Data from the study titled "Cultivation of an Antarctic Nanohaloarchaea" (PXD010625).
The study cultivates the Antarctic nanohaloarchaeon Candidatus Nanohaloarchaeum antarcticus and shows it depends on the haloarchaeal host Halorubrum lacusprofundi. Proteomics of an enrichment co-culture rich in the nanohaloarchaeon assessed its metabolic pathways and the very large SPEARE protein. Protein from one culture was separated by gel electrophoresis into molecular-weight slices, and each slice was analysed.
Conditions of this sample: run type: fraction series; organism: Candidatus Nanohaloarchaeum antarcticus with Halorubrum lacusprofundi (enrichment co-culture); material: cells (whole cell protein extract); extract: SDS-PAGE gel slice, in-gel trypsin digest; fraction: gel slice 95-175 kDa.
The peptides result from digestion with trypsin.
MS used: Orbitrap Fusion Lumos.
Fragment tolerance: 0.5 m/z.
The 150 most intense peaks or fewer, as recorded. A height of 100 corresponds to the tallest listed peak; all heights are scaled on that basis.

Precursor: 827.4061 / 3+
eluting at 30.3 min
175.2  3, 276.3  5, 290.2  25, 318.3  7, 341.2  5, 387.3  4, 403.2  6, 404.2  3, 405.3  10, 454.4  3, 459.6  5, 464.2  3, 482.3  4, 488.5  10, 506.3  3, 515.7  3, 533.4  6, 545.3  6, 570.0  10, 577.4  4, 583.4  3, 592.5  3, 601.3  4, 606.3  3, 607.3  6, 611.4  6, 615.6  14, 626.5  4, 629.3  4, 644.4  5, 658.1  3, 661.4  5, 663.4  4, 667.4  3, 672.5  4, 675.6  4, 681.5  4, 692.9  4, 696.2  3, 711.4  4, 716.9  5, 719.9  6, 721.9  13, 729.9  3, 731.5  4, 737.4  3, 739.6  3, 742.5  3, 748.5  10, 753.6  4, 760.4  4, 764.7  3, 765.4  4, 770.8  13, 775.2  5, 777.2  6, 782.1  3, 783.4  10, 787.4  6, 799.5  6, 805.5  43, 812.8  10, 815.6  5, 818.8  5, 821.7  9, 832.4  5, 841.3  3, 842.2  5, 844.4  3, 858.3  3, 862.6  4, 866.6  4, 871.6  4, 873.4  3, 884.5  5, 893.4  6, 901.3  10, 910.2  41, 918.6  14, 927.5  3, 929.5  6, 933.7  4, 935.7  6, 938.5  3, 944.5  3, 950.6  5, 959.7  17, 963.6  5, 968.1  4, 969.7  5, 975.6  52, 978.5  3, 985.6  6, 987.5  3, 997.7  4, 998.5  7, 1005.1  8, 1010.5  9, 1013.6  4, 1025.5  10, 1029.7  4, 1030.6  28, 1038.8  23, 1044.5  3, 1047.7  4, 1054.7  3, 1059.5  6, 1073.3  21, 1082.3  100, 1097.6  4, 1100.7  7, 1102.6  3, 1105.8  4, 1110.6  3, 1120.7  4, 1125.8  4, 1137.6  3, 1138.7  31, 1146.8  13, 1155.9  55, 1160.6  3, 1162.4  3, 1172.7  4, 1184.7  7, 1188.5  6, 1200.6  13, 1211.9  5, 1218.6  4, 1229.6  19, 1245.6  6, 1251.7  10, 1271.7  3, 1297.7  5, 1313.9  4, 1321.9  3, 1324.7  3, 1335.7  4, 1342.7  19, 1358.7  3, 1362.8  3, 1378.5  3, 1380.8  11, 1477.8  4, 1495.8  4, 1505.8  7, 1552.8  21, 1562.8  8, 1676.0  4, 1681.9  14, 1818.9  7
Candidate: (+57.02)-LFSGTVHEGDELYGIGSQKTER, 0.85
Molecular formula: C107H166N30O38
Intensity explained: 59%
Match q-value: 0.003
Neutral mass: 2479.196 Da
Order taken from the database: S3-T5, K19-E21
Ion assignments:
ion	m/z
y1+	175.2
a2+	290.2
b2+	318.3
y3+ or b3+	405.3
y9++	488.5
y4+	533.4
b5-H2O+	545.3
y10++	570.0
b11++	615.6
y11++	626.5
y5+	661.4
y20+++	721.9
y6+	748.5
y21+++	770.8
y7-H2O+	787.4
b7+	799.5
y7+	805.5
precursor-H2O+++	821.7
y16++	910.2
y8+	918.6
y17++	959.7
y9+	975.6
b9+	985.6
y19++ or b19++	1038.8
y20-H2O++	1073.3
y20++	1082.3
b10+	1100.7
y10-H2O+	1120.7
y10+	1138.7
y21-H2O++	1146.8
y21++	1155.9
b11+	1229.6
y11+	1251.7
b12-H2O+	1324.7
b12+	1342.7
y12+	1380.8
y13+	1495.8
b13+	1505.8
y14+	1552.8
b14+	1562.8
y15+	1681.9
y16+	1818.9